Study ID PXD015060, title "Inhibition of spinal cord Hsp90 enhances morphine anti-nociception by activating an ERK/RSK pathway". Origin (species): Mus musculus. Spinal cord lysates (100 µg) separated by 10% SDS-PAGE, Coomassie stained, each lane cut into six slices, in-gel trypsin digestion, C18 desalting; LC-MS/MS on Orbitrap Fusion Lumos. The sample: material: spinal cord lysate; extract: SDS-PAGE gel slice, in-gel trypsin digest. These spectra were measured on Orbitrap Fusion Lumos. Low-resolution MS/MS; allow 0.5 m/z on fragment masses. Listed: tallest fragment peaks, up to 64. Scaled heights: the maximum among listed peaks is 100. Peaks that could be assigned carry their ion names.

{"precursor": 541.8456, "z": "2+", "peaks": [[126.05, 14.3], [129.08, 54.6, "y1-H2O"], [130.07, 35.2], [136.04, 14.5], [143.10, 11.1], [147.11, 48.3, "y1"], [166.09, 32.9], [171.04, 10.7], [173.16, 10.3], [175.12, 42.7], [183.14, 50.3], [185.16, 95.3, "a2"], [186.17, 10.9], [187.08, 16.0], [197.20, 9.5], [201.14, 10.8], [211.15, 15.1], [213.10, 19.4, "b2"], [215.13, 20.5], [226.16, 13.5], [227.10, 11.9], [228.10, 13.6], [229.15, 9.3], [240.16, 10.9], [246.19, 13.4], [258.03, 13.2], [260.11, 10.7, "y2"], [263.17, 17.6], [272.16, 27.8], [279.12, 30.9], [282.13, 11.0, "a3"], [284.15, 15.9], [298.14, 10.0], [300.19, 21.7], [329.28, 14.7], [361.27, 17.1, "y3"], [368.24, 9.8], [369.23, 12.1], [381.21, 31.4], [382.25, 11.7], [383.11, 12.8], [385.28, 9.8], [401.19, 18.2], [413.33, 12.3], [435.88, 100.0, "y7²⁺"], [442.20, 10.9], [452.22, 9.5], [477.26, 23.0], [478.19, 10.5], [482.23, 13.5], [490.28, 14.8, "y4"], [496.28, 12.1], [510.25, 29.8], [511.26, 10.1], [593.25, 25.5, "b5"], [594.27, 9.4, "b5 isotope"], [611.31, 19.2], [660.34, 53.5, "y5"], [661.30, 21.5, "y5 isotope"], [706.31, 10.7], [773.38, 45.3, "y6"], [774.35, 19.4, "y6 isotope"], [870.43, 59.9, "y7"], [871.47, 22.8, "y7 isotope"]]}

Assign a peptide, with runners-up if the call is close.
1) LVPLK(+42.01)ETIK	almost certain, 99%

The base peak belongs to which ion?
Assignment for m/z 435.88: y7²⁺, i.e. the last 7 residues (PLKETIK), charge 2+.